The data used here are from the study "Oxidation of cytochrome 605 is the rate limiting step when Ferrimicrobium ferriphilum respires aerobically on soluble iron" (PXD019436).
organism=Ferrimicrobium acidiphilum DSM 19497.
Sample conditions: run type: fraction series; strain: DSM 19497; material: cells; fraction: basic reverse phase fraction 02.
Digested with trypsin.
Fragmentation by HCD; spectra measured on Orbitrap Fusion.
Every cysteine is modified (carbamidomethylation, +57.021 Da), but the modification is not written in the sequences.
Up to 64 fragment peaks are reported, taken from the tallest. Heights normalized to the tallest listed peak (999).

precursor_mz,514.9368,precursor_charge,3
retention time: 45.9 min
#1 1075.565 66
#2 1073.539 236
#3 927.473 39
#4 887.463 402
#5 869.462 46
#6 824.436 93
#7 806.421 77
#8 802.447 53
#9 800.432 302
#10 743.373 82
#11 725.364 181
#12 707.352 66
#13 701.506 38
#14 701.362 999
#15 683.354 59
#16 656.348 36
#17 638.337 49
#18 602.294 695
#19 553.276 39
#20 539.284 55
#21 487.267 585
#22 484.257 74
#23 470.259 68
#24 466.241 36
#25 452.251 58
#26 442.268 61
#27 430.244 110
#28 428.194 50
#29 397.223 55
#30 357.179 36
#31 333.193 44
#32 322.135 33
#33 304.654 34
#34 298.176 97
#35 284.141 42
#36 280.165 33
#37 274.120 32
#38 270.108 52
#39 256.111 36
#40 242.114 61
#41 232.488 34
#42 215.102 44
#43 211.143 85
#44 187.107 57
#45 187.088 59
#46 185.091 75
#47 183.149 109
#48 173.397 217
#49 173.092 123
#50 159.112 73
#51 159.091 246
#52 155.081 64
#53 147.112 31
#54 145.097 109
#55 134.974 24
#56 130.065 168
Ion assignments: 147.11 = y1 | 333.19 = y2 | 430.24 = y3 | 487.27 = y4 | 602.29 = y5 | 701.36 = y6 | 800.43 = y7 | 887.46 = y8 | 1073.54 = y9 | 173.09 = b2 | 357.18 = b4 | 470.26 = b5 | 656.35 = b6 | 743.37 = b7 | 683.35 = y6-H2O | 869.46 = y8-H2O | 155.08 = b2-H2O | 242.11 = b3-H2O | 452.25 = b5-H2O | 638.34 = b6-H2O | 725.36 = b7-H2O | 824.44 = b8-H2O | 145.10 = a2 | 442.27 = a5 | 159.11 = int. SV-CO | 183.15 = int. PI-CO | 185.09 = int. SP | 187.11 = int. SV | 211.14 = int. PI | 215.10 = int. VD | 256.11 = int. WS-H2O | 270.11 = int. DGP | 274.12 = int. WS | 280.17 = int. SPI-H2O | 284.14 = int. PW | 298.18 = int. SPI | 397.22 = int. PIW | 484.26 = int. SPIW | 159.09 = immonium W
Best hit: ATSPIWSVVDGPWK 99%
Mods: none | Precursor error: +0.5 ppm | Intensity explained: 84% | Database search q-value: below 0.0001 | Observed mass: 1541.789 Da | Cleavage: one end was not made by the enzyme | Residues whose order the peaks leave open: A1-T2, S3-P4